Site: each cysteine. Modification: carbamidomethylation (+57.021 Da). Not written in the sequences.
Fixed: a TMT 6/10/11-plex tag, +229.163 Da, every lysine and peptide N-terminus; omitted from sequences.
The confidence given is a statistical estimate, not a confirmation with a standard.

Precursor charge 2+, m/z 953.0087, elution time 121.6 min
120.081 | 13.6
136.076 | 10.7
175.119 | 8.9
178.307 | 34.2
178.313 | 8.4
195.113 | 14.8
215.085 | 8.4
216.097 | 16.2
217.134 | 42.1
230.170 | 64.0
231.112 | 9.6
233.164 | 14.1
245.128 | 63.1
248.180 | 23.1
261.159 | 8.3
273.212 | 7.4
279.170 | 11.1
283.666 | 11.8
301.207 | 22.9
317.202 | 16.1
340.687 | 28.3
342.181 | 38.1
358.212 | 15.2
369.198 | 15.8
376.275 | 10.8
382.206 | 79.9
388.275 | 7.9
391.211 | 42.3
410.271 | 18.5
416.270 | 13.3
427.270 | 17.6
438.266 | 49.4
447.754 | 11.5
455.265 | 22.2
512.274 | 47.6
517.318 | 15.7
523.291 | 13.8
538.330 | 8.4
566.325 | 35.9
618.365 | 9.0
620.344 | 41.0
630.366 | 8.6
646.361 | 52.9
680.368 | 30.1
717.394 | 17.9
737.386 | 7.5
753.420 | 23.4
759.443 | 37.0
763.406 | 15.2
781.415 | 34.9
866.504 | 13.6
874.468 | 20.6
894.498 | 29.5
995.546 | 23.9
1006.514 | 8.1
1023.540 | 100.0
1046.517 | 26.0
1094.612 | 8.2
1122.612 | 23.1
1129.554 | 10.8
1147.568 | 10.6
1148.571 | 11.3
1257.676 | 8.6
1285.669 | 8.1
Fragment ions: 279.17 = y2 +LF, 523.29 = y4 +PF, 620.34 = y5 +P, 301.21 = b1 +A, 438.27 = b2 +H, 566.33 = b3 +Q, 680.37 = b4 +N, 781.42 = b5 +T, 894.50 = b6 +L, 1023.54 = b7 +E, 512.27 = b7²⁺, 1122.61 = b8 +V, 1285.67 = b9 +Y, 261.16 = y2-H2O, 763.41 = b5-H2O, 1006.51 = b7-NH3, 273.21 = a1, 410.27 = a2, 538.33 = a3, 753.42 = a5, 866.50 = a6, 995.55 = a7, 1094.61 = a8, 1257.68 = a9, 342.18 = internal PPF, 358.21 = internal PFL, 455.27 = internal PPFL, 120.08 = F immonium, 136.08 = Y immonium, 230.17 = intact tag
Likeliest peptide: AHQNTLEVYPPFLF [0.99]
Theoretical neutral mass: 1904.0035 Da; Mass error: -0.4 ppm; Explained intensity: 51%; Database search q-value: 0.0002; Source protein: Glutathione S-transferase 3, mitochondrial (Mgst3, Q9CPU4); Species: Mus musculus; Specificity: one end was not made by the enzyme; Stretches of unproven order: P11-F12, L13-F14

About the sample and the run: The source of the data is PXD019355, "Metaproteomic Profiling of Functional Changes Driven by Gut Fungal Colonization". Sample organism: Mus musculus. Recorded for this sample: material: jejunal tissue. Protease: trypsin. Mass spectrometer Orbitrap Fusion Lumos, fragmentation HCD.